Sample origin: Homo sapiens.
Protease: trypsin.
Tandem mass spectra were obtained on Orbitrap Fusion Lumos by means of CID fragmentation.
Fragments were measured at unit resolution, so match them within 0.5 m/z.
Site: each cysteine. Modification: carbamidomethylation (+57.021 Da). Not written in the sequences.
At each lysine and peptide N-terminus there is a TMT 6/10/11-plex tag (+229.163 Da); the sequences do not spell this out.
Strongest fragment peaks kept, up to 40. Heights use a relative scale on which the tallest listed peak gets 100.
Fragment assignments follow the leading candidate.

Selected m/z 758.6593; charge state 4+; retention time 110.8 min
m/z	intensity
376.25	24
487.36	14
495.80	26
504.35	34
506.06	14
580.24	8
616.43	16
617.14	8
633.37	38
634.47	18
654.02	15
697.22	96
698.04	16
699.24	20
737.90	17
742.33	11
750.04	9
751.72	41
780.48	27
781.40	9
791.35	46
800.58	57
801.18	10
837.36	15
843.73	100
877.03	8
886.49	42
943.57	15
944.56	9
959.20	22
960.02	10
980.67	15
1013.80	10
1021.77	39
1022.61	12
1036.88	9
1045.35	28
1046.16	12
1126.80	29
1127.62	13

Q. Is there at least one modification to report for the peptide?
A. Nope.

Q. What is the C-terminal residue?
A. K, lysine.

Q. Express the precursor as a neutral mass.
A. Mass (neutral) 3030.608 Da, computed as (m/z − 1.00728) × 4.

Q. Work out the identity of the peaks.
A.
y1	376.25
y2	504.35
y3	633.37
y4	780.48
y5	943.57
y13 2+	1021.77
b6 2+	495.80
b13 2+	980.67
b14 2+	1045.35
b14 3+	697.22
b15 2+	1126.80
b15 3+	751.72
b16 3+	800.58
b17 3+	843.73
b18 3+	886.49
y2-NH3	487.36
b12 3+ or y3-NH3	616.43
y3 M+1	634.47
y4 M+1	781.40
y5 M+1	944.56

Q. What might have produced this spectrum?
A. RDETMQPAKPSFLEYFEQK (secure)

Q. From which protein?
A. Serine/threonine-protein kinase 4 (STK4, Q13043), residues 384 to 402.

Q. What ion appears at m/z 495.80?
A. The peak at m/z 495.80 is assigned to b6 2+, which represents the first 6 residues (RDETMQ), charge 2+.

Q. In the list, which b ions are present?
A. b6, b13, b14, b15, b16, b17 and b18.